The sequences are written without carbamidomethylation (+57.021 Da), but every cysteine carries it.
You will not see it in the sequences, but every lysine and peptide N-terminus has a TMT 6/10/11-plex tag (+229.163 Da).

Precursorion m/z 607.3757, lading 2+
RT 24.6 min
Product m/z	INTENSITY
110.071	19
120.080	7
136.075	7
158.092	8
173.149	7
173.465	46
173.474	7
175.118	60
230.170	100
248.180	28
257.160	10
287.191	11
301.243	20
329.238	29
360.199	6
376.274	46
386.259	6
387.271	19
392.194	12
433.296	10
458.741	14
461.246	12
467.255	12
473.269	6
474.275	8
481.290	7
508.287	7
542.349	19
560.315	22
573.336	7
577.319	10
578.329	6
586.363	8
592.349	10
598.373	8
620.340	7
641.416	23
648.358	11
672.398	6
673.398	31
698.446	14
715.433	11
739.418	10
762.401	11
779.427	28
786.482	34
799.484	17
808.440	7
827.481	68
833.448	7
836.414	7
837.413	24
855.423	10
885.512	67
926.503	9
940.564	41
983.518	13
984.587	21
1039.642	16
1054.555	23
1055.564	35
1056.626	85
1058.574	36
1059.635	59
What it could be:
1. VGGVVGELVR (confidence 0.99)
Molecular formula: C51[13C]4H97N14[15N]O15
Calculated mass: 1212.7393 Da
Intensity explained: 39%
Bonds covered: 7 of 9
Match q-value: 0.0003
Protein match: FAD-binding FR-type domain-containing protein (CTHT_0067640, G0SGU8)
Position in protein: 428-437
Observed mass: 1212.737 Da
Order not shown by the fragments: G3-V4, G6-E7
Labelled peaks:
y1: 175.118
y3: 387.271
y5: 573.336
y6: 672.398
y9: 885.512
b1: 329.238
b2: 386.259
b4: 542.349
b5: 641.416
b7: 827.481
b8: 940.564
b9: 1039.642
y1-NH3: 158.092
y2-NH3: 257.160
a1: 301.243
a7: 799.484
p-H2O^2+: 598.373
tag ion: 230.170

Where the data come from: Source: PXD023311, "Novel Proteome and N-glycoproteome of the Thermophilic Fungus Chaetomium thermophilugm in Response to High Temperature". This one is from Thermochaetoides thermophila. Sample details: strain: CGMCC 3.17990; material: mycelium; medium: CCM medium; time: 3 days growth; temperature: 30, 50 and 55 °C mixed in one TMT set; fraction: 13. Cleaved with trypsin. Acquisition details: instrument Q Exactive Plus, fragmentation HCD.